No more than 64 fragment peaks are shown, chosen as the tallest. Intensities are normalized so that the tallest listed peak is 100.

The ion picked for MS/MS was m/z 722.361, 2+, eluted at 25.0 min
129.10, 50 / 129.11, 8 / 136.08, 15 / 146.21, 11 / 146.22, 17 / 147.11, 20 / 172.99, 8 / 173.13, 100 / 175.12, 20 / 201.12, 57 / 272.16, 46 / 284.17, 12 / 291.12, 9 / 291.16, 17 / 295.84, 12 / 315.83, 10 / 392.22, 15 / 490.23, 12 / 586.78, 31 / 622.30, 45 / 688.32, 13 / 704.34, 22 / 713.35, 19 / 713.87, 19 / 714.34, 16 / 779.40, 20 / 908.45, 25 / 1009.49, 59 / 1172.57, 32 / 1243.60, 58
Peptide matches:
1. TVAYTEQKMTSGK | 0.99
Chemical formula: C61H102N16O22S; Theoretical neutral mass: 1442.7075 Da; Protein: Protein disulfide-isomerase A3 (PDIA3, P30101); Protein positions: 219-231; Organism: Homo sapiens; Measured neutral mass: 1442.707 Da; Residues the ladder does not order: T1-V2, Q7-M9, S11-G12
Peak annotations:
m/z 129.10: y1-H2O
m/z 136.08: Y immonium
m/z 147.11: y1
m/z 173.13: a2
m/z 201.12: b2
m/z 272.16: b3
m/z 291.16: y3
m/z 392.22: y4
m/z 586.78: y10++
m/z 622.30: y11++
m/z 713.35: prec-H2O++
m/z 779.40: y7
m/z 908.45: y8
m/z 1009.49: y9
m/z 1172.57: y10
m/z 1243.60: y11

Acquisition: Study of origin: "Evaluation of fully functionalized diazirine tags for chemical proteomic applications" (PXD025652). The sample was prepared from Homo sapiens. The digesting enzyme was trypsin. Instrument: Orbitrap Fusion Lumos (fragmentation by HCD).